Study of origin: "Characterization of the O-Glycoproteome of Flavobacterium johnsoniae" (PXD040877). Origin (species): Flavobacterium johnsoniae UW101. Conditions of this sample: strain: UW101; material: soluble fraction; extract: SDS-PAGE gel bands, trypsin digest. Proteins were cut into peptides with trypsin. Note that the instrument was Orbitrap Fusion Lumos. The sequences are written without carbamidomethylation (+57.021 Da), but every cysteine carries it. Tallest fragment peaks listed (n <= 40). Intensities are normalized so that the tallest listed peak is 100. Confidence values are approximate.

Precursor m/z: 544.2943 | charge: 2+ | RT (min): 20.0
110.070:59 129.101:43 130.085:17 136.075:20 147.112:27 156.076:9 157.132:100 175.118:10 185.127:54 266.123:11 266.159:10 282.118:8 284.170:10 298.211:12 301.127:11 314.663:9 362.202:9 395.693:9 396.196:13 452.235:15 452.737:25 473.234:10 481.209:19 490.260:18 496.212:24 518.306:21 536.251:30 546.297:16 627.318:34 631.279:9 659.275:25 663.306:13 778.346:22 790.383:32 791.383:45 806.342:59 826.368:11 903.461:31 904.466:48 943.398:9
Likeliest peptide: AILYHQSQK (secure)
Mods: none
Molecular formula: C49H78N14O14
Calculated mass: 1086.5822 Da
Mass error: -7.5 ppm
Explained intensity: 55%
Bonds covered: 6 of 8
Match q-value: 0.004
Species: Flavobacterium johnsoniae
Precursor neutral mass: 1086.574 Da
Cleavage: one end was not made by the enzyme
Residues the ladder does not order: A1-I2, S7-Q8
Matched peaks: 110.070 = Imm-H, 129.101 = y1-18, 130.085 = y1-17, 136.075 = Imm-Y, 147.112 = y1, 157.132 = a2, 185.127 = b2, 266.123 = int(HQ), 298.211 = b3, 301.127 = int(YH), 362.202 = y3, 395.693 = y6^2, 452.235 = y7^2, 473.234 = y4-17, 481.209 = int(HQSQ), 490.260 = y4, 627.318 = y5, 790.383 = y6, 903.461 = y7